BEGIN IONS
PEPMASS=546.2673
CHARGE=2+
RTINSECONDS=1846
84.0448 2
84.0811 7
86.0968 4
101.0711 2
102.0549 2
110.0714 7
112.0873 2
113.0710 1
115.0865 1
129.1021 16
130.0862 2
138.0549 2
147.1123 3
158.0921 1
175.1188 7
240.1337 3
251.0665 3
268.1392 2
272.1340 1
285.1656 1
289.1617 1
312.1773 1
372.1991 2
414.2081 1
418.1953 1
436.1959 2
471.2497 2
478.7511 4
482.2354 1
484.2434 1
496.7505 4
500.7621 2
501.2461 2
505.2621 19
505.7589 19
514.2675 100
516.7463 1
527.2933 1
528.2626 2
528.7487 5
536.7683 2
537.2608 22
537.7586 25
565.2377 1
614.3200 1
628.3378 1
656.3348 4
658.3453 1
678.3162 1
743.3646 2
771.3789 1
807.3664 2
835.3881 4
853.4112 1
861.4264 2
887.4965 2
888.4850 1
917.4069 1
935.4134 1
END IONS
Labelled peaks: 175.1188 y1, 289.1617 y2, 436.1959 y3, 565.2377 y4, 678.3162 y5, 807.3664 y6, 482.2354 y7++, 285.1656 b2, 414.2081 b3, 527.2933 b4, 656.3348 b5, 917.4069 b7, 158.0921 y1-NH3, 272.1340 y2-NH3, 372.1991 y3-CH4SO, 614.3200 y5-CH4SO, 743.3646 y6-CH4SO, 268.1392 b2-NH3, 853.4112 b7-CH4SO, 101.0711 a1, 628.3378 a5, 514.2675 prec-CH4SO++, 537.2608 prec-H2O++, 537.7586 prec-NH3++, 84.0448 E-H2O immonium, 86.0968 L/I immonium, 102.0549 E immonium, 112.0873 R-NH3 immonium
Possible peptides:
  QREIEM(ox)NR, 99%
Elemental formula: C42H74N16O16S
Mass error: +1.0 ppm
Cleavages seen: 7 of 7
Source protein: Unconventional myosin-VI (MYO6, Q9UM54)
Protein positions: 1168-1175
Taxon: Homo sapiens
Precursor neutral mass: 1090.520 Da

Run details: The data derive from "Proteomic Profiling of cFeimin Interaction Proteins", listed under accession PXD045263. Sample organism: Homo sapiens. Experimental condition: strain: HSkMC; material: skeletal muscle cells; genotype: overexpression of Flag-tagged cFeimin; treatment: adenoviral infection; bait Flag-cFeimin; time: 48 h differentiation; extract: anti-Flag (DYKDDDK) agarose pull-down; fraction: gel region 75-150 kDa. Enzyme used for proteolysis: trypsin. Instrument: Orbitrap Fusion (fragmentation by HCD).